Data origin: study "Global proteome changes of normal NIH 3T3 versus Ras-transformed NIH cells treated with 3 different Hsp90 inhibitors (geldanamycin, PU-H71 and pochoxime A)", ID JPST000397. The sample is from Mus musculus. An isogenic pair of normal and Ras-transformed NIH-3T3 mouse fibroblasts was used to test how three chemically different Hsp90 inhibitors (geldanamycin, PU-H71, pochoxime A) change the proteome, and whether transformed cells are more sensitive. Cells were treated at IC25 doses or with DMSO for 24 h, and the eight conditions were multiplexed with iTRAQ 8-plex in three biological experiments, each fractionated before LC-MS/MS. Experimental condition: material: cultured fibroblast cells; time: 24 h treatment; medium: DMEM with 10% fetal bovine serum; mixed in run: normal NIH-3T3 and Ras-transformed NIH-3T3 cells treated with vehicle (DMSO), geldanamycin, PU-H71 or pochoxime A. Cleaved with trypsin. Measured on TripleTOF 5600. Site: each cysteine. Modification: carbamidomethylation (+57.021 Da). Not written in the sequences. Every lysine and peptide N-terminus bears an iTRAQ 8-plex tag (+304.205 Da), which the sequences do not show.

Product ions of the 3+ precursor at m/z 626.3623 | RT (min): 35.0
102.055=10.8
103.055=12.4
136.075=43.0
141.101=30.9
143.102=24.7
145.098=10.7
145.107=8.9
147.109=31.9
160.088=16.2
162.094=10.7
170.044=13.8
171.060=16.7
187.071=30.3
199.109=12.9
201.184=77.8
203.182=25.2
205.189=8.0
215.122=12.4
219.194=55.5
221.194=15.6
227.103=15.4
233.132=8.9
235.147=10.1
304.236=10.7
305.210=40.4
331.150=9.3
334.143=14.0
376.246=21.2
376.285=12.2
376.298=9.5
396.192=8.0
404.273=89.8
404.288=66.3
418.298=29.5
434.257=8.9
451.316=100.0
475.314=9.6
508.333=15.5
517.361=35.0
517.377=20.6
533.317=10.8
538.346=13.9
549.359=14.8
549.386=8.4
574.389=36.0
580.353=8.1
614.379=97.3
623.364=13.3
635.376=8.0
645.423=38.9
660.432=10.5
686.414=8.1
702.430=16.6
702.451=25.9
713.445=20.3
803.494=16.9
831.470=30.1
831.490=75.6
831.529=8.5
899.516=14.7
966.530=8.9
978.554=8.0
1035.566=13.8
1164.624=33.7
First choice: VIGAGEFGEVYK - secure
Modified residues: only the fixed ones | Calculated monoisotopic mass: 1876.0556 Da | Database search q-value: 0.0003 | Observed mass: 1876.065 Da | Order taken from the database: none
What each peak is: [(451.316, "y1"), (614.379, "y2"), (713.445, "y3"), (899.516, "y5"), (404.288, "b1"), (517.361, "b2"), (574.389, "b3"), (645.423, "b4"), (702.451, "b5"), (831.490, "b6"), (978.554, "b7"), (1035.566, "b8"), (1164.624, "b9"), (376.285, "a1"), (803.494, "a6"), (187.071, "internal GE"), (102.055, "imm(E)"), (136.075, "imm(Y)"), (305.210, "intact tag")]